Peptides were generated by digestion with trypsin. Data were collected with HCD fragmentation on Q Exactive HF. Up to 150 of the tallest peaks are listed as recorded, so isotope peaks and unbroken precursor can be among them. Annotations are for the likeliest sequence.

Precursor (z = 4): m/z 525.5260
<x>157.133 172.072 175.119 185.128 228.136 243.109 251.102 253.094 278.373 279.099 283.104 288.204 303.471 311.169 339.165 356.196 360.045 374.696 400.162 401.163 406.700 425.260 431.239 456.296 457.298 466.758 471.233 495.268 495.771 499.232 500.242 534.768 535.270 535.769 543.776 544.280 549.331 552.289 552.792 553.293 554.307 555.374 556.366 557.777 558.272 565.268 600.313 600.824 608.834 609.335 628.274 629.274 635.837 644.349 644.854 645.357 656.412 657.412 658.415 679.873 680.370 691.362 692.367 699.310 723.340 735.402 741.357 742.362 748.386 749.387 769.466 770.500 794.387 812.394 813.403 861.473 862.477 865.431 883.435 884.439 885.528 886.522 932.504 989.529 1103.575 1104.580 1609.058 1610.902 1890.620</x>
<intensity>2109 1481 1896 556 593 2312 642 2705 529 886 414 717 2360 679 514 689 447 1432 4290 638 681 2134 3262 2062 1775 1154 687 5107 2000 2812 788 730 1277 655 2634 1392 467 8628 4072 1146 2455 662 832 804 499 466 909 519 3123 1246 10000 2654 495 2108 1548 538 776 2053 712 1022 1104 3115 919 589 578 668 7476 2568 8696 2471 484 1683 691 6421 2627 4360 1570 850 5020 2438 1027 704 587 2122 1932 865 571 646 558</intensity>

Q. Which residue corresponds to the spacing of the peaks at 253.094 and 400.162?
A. The gap is 147.068, which matches phenylalanine (F), residue mass 147.068.

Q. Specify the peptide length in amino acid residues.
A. It contains 19 residues.

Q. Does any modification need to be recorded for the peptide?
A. No modifications to list.

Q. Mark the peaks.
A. 175.119 [y1 +R], 288.204 [y2 +I], 425.260 [y3 +H], 554.307 [y4 +E], 691.362 [y5 +H], 748.386 [y6 +G], 374.696 [y6^2], 861.473 [y7 +L], 431.239 [y7^2], 932.504 [y8 +A], 466.758 [y8^2], 989.529 [y9 +G], 495.268 [y9^2], 1103.575 [y10 +N], 552.289 [y10^2], 608.834 [y11^2 +I], 644.349 [y12^2 +A], 679.873 [y13^2 +A], 253.094 [b2 +DH], 400.162 [b3 +F], 499.232 [b4 +V], 628.274 [b5 +E], 741.357 [b6 +L], 812.394 [b7 +A], 406.700 [b7^2], 883.435 [b8 +A], 543.776 [y10-NH3^2], 600.313 [y11-NH3^2], 635.837 [y12-NH3^2], 723.340 [b6-H2O], 794.387 [b7-H2O], 865.431 [b8-H2O], 471.233 [a4], 157.133 [int. LA-CO], 172.072 [int. NG], 185.128 [int. LA], 228.136 [int. IN], 243.109 [int. NGA], 356.196 [int. AING], 401.163 [b3 M+1], 495.771 [y9^2 M+1], 544.280 [y10-NH3^2 M+1], 552.792 [y10^2 M+1], 553.293 [y10^2 M+2], 609.335 [y11^2 M+1], 629.274 [b5 M+1], 644.854 [y12^2 M+1], 645.357 [y12^2 M+2], 680.370 [y13^2 M+1], 692.367 [y5 M+1], 742.362 [b6 M+1], 749.387 [y6 M+1], 813.403 [b7 M+1], 862.477 [y7 M+1], 884.439 [b8 M+1], 1104.580 [y10 M+1]

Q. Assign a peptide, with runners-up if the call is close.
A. DHFVELAAINGALGHEHIR
Certainty: high
Could also be: none in contention